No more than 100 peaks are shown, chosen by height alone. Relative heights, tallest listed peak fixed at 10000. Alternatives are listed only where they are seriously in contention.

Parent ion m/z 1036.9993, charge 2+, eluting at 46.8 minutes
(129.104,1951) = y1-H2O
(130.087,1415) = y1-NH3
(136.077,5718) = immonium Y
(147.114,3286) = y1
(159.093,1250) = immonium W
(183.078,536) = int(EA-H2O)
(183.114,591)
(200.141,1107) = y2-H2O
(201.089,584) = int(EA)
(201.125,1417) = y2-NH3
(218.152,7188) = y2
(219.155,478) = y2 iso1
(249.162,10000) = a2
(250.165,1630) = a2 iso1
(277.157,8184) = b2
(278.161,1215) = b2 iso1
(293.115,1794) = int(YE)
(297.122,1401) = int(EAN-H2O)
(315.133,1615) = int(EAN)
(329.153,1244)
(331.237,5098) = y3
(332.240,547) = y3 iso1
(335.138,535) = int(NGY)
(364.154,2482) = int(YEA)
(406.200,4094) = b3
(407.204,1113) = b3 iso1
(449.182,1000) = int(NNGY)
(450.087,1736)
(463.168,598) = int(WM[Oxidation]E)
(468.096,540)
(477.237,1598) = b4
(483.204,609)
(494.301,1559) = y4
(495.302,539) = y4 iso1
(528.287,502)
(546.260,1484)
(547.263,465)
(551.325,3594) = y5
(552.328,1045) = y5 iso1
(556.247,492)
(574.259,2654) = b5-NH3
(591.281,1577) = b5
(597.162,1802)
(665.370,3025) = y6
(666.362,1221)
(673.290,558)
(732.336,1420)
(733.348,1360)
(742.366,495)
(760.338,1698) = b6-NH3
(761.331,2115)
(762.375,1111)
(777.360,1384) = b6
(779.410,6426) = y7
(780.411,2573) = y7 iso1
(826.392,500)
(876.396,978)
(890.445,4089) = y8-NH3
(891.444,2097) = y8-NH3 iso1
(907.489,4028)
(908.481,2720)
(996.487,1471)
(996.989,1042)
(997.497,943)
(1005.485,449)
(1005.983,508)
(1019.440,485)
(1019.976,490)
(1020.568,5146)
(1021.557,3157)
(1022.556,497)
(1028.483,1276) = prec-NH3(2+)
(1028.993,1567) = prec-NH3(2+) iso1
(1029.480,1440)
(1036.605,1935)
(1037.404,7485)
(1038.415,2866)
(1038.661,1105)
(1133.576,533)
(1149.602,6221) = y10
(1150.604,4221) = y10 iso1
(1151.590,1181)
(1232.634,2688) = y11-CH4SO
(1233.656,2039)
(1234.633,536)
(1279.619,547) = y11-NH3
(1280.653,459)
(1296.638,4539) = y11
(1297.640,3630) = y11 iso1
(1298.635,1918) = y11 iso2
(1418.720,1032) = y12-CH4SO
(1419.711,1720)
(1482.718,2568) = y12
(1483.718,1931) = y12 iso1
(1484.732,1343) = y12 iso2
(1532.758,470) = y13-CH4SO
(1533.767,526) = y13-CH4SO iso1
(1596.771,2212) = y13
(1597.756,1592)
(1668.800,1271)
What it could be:
1. LYEANWM[Oxidation]ELQNNGYIAK | 99%
Molecular formula: C93H137N23O29S
Monoisotopic mass: 2071.9673 Da
Mass error: +8.1 ppm
Explained intensity: 68%
Cleavages seen: 13 of 16
Organism: Homo sapiens
Order not fixed by the main ion series: L1-Y2, E8-Q10

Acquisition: The sample comes from Homo sapiens. Digest: trypsin. Fragmentation = HCD.